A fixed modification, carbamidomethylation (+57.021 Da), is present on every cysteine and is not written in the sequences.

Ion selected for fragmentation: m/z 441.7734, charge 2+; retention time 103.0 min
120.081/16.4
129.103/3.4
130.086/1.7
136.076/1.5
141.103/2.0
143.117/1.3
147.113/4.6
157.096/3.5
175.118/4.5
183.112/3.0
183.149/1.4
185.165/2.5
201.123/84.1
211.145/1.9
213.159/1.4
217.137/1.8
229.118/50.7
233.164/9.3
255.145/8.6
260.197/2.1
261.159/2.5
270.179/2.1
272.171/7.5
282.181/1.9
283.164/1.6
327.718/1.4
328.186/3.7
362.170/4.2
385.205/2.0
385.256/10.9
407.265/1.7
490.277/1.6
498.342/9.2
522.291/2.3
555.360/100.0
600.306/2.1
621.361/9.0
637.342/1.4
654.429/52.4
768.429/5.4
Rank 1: EVVGILPR
Estimated probability: 60%
Lower-ranked matches: DLVGLLPR, probability 25%
The fragments do not clearly separate these candidates.
Precursor neutral mass: 881.532 Da
Matched peaks (first sequence): VG-CO internal at 129.103 | VG internal at 157.096 | y(1) at 175.118 | LP-CO internal at 183.149 | a(2) at 201.123 | LP internal at 211.145 | b(2) at 229.118 | y(2)-NH3 at 255.145 | VGI internal at 270.179 | y(2) at 272.171 | y(6)^2+ at 327.718 | b(3) at 328.186 | b(4) at 385.205 | y(3) at 385.256 | y(4) at 498.342 | y(5) at 555.360 | y(6) at 654.429

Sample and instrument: Peptides were produced with trypsin as the protease. Data were collected with HCD fragmentation on Orbitrap Exploris 480.